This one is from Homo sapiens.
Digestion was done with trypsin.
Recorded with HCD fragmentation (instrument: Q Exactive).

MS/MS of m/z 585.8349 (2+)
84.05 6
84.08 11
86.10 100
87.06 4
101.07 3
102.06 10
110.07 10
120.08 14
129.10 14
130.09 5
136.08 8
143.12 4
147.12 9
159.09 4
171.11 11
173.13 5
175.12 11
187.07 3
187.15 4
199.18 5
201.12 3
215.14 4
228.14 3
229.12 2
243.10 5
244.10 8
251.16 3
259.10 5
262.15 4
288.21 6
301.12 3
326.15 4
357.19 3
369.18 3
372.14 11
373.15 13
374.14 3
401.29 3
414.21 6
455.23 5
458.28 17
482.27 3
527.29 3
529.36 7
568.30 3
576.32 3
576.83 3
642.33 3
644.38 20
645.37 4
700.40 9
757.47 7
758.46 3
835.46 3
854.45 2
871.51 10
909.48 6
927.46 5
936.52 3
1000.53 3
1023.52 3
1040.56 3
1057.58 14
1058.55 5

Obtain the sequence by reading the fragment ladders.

Neutral precursor mass: 1169.655 Da, from m/z 585.8349 at charge 2+.

In the y series, reading runs from the C-terminus and begins at water plus a proton (19.018):
y1 175.12: +156.10 = R
y2 288.21: +113.09 = L/I
y3 401.29: +113.08 = L/I
y4 529.36: +128.07 = Q
y5 644.38: +115.02 = D
y6 757.47: +113.09 = L/I
y7 871.51: +114.04 = N
y? 1057.58: +186.07 = a gap (could be W, or A + D, or E + G, in either order)
Interval from the last y ion to the full peptide (MH+): 113.08 = L/I

Reading from the N-terminal end, the b series starts at a proton (1.007):
b2 171.11: +170.10 = a gap (could be A + V, or G + L/I, in either order)
b4 414.21: +243.10 = a gap (could be D + Q, or E + N, or G + W, in either order)
b5 527.29: +113.08 = L/I

Joining the ladders at b 171.11 and y 1057.58: 57.02 = G
Joining the ladders at b 171.11 and y 871.51: 129.05 = E

With a calculated mass of 1169.640 Da, LGENLDQILR is the matched peptide. The mass differences alone cannot distinguish L from I.

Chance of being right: 99%
Peak annotations: imm(E-H2O) 84.05, imm(L/I) 86.10, imm(N) 87.06, imm(Q) 101.07, imm(E) 102.06, a2 143.12, b2 171.11, y1 175.12, internal-GE 187.07, internal-LD-CO 201.12, internal-NL 228.14, internal-LD 229.12, y2 288.21, internal-GEN 301.12, y3 401.29, b4 414.21, b5 527.29, y4 529.36, precursor-H2O++ 576.83, y5 644.38, y6 757.47, y7 871.51, y9-NH3 1040.56, y9 1057.58